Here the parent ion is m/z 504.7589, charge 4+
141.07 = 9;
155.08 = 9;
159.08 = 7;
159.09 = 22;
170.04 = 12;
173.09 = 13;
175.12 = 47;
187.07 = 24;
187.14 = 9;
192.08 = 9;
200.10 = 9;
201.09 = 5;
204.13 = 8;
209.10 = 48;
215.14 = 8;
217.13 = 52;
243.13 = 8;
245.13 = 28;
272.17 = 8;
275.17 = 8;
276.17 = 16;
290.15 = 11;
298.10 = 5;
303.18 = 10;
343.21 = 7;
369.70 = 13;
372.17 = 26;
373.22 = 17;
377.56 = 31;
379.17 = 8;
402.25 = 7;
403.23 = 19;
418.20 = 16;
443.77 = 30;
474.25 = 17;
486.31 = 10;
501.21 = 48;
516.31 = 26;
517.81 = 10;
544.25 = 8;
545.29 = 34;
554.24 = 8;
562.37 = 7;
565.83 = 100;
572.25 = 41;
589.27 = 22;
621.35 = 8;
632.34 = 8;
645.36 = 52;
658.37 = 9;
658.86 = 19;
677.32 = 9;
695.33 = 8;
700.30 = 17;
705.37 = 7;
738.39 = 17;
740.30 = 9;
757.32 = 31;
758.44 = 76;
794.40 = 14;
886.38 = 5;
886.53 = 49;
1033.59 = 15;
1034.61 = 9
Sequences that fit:
1. AHYEAQGEPFKIELLDR (confidence 99%)
Modified residues: none
Monoisotopic mass: 2015.0112 Da
Mass error: -2.4 ppm
Share of listed intensity explained: 74%
Cleavages seen: 15 of 16
Protein: Threonine--tRNA ligase (thrS, A1B0M2)
Location: 149-165
Taxon: Paracoccus denitrificans
Precursor neutral mass: 2015.006 Da
Fragment assignments: 175.12: y1 +R, 290.15: y2 +D, 403.23: y3 +L, 516.31: y4 +L, 645.36: y5 +E, 758.44: y6 +I, 886.53: y7 +K, 443.77: y7(2+), 1033.59: y8 +F, 565.83: y9(2+) +P, 377.56: y9(3+), 658.86: y11(2+) +GE, 209.10: b2 +AH, 372.17: b3 +Y, 501.21: b4 +E, 572.25: b5 +A, 700.30: b6 +Q, 757.32: b7 +G, 379.17: b7(2+), 886.38: b8 +E, 621.35: y10-H2O(2+), 554.24: b5-H2O, 740.30: b7-NH3, 544.25: a5, 159.08: int. GE-CO, 173.09: int. EA-CO, 187.07: int. GE, 200.10: int. AQ, 201.09: int. EA, 215.14: int. IE-CO, 217.13: int. PF-CO, 243.13: int. IE, 245.13: int. PF, 276.17: int. FK, 373.22: int. PFK, 486.31: int. PFKI

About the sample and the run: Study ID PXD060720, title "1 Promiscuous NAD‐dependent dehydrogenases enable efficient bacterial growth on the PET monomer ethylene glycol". Organism of origin: Paracoccus denitrificans SD1. Experimental condition: material: cells. The enzyme used for digestion was trypsin. The instrument was Orbitrap Exploris 480, and the fragmentation method was HCD.